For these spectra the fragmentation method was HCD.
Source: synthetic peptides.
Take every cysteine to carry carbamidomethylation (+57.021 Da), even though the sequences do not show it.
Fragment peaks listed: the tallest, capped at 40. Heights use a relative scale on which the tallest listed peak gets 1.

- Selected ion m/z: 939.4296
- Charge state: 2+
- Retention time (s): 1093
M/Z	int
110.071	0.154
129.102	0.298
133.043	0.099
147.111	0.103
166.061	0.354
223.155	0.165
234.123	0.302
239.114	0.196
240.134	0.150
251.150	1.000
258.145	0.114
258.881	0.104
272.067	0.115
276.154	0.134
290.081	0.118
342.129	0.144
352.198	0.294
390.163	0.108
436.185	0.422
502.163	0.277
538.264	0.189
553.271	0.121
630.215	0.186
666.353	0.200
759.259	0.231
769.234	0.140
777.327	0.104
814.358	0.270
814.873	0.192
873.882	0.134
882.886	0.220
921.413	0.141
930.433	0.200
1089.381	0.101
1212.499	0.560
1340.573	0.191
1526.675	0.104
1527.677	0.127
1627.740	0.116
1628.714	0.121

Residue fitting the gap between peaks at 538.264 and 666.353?
Between the peaks lies a gap of 128.089, matching lysine (K), for which the residue mass is 128.095.

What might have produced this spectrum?
IHTGEKPYECNICEK (0.99)

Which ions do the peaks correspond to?
| m/z | ion |
|---|---|
| 110.071 | H immonium |
| 129.102 | y1-18 |
| 133.043 | C(cam) immonium |
| 147.111 | y1 |
| 223.155 | a2 |
| 239.114 | internal HT |
| 251.150 | b2 |
| 258.145 | y2-18 |
| 276.154 | y2 |
| 290.081 | internal EC |
| 352.198 | b3 |
| 390.163 | internal PYE |
| 436.185 | y3 |
| 538.264 | b5 |
| 666.353 | b6 |
| 777.327 | internal PYECNI |
| 814.358 | y13^2 |
| 873.882 | y14-18^2 |
| 882.886 | y14^2 |
| 930.433 | parent-18^2 |
| 1212.499 | y9 |
| 1340.573 | y10 |
| 1526.675 | y12 |
| 1527.677 | y12+i |

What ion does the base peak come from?
The peak at m/z 251.150 belongs to b2, i.e. the first 2 residues (IH), charge 1+.

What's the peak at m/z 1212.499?
The signal at m/z 1212.499 is annotated y9: the last 9 residues (PYECNICEK), charge 1+.

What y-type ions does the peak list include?
y1, y2, y3, y9, y10, y12, y13 and y14.

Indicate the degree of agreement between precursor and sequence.
Since the calculated m/z is 939.4297, the error works out to -0.1 ppm.